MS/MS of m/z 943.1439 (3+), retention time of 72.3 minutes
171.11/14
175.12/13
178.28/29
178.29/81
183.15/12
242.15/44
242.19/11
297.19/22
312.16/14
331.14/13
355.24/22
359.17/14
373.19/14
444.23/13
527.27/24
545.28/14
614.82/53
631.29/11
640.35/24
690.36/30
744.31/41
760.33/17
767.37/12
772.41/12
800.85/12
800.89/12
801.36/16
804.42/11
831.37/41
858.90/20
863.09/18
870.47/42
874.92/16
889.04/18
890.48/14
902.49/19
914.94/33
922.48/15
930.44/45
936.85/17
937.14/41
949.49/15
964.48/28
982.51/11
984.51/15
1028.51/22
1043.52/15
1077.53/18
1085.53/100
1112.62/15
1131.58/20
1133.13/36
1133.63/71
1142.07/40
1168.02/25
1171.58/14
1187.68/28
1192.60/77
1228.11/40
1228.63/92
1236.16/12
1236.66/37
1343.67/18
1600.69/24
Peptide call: LGAMATINQVIDQETAQLVAEE[+14.0157]M[+15.9949]GHK 0.80 / LGAMATINQVIDQETAQLVAE[+14.0157]EM[+15.9949]GHK 0.05 / anything else 0.15
Positional isomers that this scan does not fully resolve.
Source protein: Translation initiation factor IF-2 (infB, P0A706)
Protein positions: 339-364
Taxon: Escherichia coli
Annotation, taking the likeliest candidate: b2 at 171.11 | b3 at 242.15 | internal GAMA at 331.14 | b4 at 373.19 | b5 at 444.23 | b6-H2O at 527.27 | b6 at 545.28 | y5 at 631.29 | b7-H2O at 640.35 | y6 at 760.33 | y7-CH4SO at 767.37 | b8 at 772.41 | y14++ at 800.89 | y7 at 831.37 | y16++ at 914.94 | y8 at 930.44 | p-H2O+++ at 937.14 | y17++ at 964.48 | b10-NH3 at 982.51 | y18++ at 1028.51 | y9 at 1043.52 | y19++ at 1085.53 | b11 at 1112.62 | y20++ at 1142.07 | y10 at 1171.58 | y21++ at 1192.60 | y22++ at 1228.11 | y12 at 1343.67

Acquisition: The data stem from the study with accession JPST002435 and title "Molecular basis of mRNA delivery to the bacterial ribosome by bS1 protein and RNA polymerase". The biological source of the sample is Escherichia coli. Conditions of this sample: fraction: peptide SEC fraction 6. The peptides result from digestion with trypsin. The instrument was Orbitrap Fusion Lumos, and the fragmentation method was HCD.